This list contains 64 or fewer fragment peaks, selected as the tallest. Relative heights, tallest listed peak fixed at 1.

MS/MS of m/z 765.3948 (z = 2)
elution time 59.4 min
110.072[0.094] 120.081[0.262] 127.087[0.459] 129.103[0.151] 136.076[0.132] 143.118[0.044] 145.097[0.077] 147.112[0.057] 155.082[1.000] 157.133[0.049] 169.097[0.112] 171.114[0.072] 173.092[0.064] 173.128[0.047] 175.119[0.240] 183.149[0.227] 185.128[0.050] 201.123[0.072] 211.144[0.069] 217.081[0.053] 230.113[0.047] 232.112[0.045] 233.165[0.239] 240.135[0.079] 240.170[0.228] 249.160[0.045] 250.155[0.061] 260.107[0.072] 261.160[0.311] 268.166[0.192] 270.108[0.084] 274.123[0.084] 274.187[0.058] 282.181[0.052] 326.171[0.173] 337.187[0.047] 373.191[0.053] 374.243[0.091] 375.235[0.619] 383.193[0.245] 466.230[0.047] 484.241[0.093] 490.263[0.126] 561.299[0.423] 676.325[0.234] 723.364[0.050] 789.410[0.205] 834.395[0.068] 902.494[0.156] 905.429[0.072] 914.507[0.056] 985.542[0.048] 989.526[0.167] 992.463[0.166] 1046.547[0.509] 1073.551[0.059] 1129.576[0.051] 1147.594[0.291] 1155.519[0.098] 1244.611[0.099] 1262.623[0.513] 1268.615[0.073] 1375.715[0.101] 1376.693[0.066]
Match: GPIDTGSLLDAN[+0.9840]TVR (99%)
Mods: deamidation on N12 | Elemental formula: C64H108N18O25 | Calculated monoisotopic mass: 1528.7733 Da | Precursor error: +1.1 ppm | Bonds covered: 13 of 14 | From protein: Lipoprotein (MXAN_7039, Q1CWS1) | Residues: 349-363 | Protein's organism: Myxococcus xanthus | Neutral mass: 1528.775 Da
Fragment annotation: 155.082 b(2), 375.235 y(3), 1262.623 y(12), 1046.547 y(10), 127.087 a(2), 561.299 y(5), 1147.594 y(11), 383.193 b(4), 175.119 y(1), 676.325 y(6), 240.170 a(3), 183.149 internal PI-CO, 789.410 y(7), 268.166 b(3), 326.171 internal PID, 989.526 y(9), 902.494 y(8), 490.263 y(4), 1375.715 y(13), 1244.611 y(12)-H2O, 484.241 b(5), 201.123 internal SL, 211.144 internal PI, 250.155 b(3)-H2O, 274.187 y(2), 217.081 internal DT, 1129.576 y(11)-H2O, 723.364 b(8)-H2O, 466.230 b(5)-H2O, 173.128 internal SL-CO

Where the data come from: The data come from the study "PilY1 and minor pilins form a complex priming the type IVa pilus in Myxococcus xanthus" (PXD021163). The origin of the sample is Myxococcus xanthus DK 1622. Experimental condition: strain: DK1622 derivative. Protease: trypsin. Which instrument? Q Exactive.